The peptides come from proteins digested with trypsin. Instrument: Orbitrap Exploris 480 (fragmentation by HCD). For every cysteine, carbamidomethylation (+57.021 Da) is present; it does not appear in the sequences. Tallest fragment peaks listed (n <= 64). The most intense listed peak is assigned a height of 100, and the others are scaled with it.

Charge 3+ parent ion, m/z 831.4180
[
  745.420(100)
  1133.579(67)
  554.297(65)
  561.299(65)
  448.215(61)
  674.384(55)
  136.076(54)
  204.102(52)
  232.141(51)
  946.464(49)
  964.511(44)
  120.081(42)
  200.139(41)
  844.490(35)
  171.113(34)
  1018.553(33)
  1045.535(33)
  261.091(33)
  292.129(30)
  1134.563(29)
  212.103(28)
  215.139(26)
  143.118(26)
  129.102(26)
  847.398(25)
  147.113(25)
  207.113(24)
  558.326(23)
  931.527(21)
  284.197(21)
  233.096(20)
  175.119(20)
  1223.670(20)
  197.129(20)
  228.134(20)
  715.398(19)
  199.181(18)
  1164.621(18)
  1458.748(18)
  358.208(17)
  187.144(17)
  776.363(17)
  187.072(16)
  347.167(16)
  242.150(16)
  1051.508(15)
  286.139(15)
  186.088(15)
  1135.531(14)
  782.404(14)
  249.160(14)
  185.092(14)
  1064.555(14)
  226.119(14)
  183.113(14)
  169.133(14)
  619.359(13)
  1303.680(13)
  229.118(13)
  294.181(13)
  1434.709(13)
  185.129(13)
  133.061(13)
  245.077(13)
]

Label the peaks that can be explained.
175.119 is y1 +R, 232.141 is y2 +G, 347.167 is y3 +D, 448.215 is y4 +T, 561.299 is y5 +L, 674.384 is y6 +L, 745.420 is y7 +A, 844.490 is y8 +V, 931.527 is y9 +S, 1018.553 is y10 +S, 1133.579 is y11 +D, 1303.680 is y13 +GL, 261.091 is b2 +EM, 233.096 is a2, 242.150 is internal LAG, 284.197 is internal VAL, 286.139 is internal GLD

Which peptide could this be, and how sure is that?
EMLGPTATLAGM(ox)GLDSSVALLTDGR
Assignment confidence: probable, 95%

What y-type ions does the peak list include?
y1, y2, y3, y4, y5, y6, y7, y8, y9, y10, y11 and y13.

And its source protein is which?
Dihydroxy-acid dehydratase (ilvD, A0A857DJ01), residues 443 to 467.

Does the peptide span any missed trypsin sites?
None were missed.

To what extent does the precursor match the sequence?
The m/z should be 831.4172 in theory, so the error is +0.9 ppm.